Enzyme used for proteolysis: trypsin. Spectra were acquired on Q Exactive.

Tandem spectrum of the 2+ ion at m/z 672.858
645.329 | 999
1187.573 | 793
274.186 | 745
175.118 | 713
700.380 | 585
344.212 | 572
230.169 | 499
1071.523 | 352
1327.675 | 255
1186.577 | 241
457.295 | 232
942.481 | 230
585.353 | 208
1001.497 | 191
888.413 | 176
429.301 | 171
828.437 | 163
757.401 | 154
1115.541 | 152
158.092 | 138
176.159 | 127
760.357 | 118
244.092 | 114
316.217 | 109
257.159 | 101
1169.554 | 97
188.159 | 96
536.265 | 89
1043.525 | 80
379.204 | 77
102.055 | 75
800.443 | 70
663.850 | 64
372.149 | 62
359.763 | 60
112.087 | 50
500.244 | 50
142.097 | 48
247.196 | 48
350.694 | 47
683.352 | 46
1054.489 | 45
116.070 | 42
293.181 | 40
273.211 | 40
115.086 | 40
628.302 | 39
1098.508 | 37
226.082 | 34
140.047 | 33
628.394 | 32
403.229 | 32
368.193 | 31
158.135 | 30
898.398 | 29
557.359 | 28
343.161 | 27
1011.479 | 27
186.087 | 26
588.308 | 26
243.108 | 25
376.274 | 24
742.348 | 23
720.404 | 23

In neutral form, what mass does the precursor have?
M = (m/z − 1.00728) × 2 = 1343.701 Da.

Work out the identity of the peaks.
175.118 y1 +R
274.186 y2 +V
403.229 y3 +E
588.308 y5 +AN
645.329 y6 +G
760.357 y7 +D
888.413 y8 +Q
1001.497 y9 +I
344.212 b1 +[TMT6plex]-N
457.295 b2 +I
585.353 b3 +Q
700.380 b4 +D
757.401 b5 +G
828.437 b6 +A
942.481 b7 +N
1071.523 b8 +E
158.092 y1-NH3
257.159 y2-NH3
500.244 y4-NH3
628.302 y6-NH3
742.348 y7-H2O
683.352 b4-NH3
1054.489 b8-NH3
316.217 a1
429.301 a2
557.359 a3
800.443 a6
1043.525 a8
663.850 parent-H2O^2
186.087 internal AN
243.108 internal GAN
244.092 internal QD
343.161 internal NEV
372.149 internal QDGA
102.055 immonium E
112.087 immonium R-NH3
230.169 cleaved tag

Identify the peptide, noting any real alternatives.
[TMT6plex]-NIQDGANEVR, 99%

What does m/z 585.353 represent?
The ion at m/z 585.353 is b3, corresponding to the first 3 residues (NIQ), charge 1+.